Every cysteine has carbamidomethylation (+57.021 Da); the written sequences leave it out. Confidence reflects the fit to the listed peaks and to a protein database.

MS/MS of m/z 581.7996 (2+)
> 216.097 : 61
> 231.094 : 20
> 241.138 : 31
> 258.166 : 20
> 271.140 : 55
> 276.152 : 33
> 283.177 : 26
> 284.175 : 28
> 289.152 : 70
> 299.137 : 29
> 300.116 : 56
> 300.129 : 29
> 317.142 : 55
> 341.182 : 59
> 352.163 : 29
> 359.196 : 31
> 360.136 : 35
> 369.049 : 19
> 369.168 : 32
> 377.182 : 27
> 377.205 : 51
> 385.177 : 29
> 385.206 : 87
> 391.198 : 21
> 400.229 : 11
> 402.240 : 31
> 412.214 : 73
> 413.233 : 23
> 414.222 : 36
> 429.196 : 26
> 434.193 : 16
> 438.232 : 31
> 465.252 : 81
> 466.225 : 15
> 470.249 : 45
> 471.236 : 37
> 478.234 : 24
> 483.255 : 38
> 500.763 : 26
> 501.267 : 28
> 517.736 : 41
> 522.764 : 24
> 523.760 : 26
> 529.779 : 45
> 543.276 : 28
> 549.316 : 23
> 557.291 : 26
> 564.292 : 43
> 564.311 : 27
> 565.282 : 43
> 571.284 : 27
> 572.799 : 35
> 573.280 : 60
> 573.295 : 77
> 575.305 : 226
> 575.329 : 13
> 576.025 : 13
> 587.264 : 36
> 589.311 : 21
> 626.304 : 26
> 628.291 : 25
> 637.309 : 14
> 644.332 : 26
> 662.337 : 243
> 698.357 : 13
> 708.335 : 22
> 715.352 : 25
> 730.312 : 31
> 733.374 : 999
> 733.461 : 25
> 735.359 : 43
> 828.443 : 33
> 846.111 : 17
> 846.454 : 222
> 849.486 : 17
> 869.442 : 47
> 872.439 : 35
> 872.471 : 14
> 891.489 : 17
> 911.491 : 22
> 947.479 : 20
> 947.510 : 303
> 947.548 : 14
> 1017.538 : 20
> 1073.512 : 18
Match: TNTLASPTTEK
Assignment confidence: 0.99
Calculated monoisotopic mass: 1161.5877 Da; Intensity explained: 63%; Bonds covered: 7 of 10; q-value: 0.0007; Protein match: Quinol:cytochrome c oxidoreductase iron-sulfur protein (SAMN05444388_101280, A0A1M5G6W1); Position in protein: 186-196; Order not fixed by the main ion series: T1-N2, P7-T8, E10-K11
Fragment ions: b2 216.10, y2 276.15, a3 289.15, b3-H2O 299.14, b3-NH3 300.12, b3 317.14, y3-H2O 359.20, y3 377.21, b4-H2O 412.21, PTTE internal 429.20, y9-H2O^2 465.25, b5-H2O 483.26, b5 501.27, y10-NH3^2 522.76, y5-H2O 557.29, precursor-H2O^2 572.80, precursor-NH3^2 573.30, y5 575.31, y6-H2O 644.33, y6 662.34, y7-H2O 715.35, y7 733.37, y8-H2O 828.44, y8 846.45, b9-H2O 869.44, y9 947.51

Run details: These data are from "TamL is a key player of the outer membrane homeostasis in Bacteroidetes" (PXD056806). Species sampled: Flavobacterium johnsoniae. The peptides come from proteins digested with trypsin. MS used: timsTOF Pro.